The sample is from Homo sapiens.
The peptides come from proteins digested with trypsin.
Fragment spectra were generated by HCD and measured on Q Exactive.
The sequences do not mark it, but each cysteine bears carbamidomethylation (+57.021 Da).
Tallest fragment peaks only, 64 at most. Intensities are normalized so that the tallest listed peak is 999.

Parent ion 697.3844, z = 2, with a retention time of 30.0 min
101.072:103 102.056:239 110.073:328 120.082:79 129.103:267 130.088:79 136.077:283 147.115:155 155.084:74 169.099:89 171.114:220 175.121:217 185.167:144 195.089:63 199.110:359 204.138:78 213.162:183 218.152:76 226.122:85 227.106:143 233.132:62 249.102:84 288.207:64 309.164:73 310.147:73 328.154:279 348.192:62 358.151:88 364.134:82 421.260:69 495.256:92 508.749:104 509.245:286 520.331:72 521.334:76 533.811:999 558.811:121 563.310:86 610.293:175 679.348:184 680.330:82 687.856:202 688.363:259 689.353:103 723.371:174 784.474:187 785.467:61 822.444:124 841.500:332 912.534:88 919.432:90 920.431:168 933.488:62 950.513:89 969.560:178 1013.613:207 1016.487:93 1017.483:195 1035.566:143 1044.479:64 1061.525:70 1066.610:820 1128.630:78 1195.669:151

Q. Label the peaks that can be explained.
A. 101.072: Imm-Q, 102.056: Imm-E, 155.084: PG internal, 171.114: a2, 175.121: y1, 199.110: b2, 226.122: PGA internal, 227.106: PE internal, 288.207: y2, 310.147: b3-H2O, 328.154: b3, 509.245: PEPGAG internal, 533.811: y11²⁺, 610.293: b7, 784.474: y7, 841.500: y8, 912.534: y9, 919.432: b10-NH3, 969.560: y10, 1066.610: y11, 1195.669: y12

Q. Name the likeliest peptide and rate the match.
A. TPEPGAGPTQGLLR
How sure: firm

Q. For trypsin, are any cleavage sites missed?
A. No site was missed.

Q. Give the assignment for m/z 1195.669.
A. The ion observed at m/z 1195.669 is y12. It represents the last 12 residues (EPGAGPTQGLLR), charge 1+.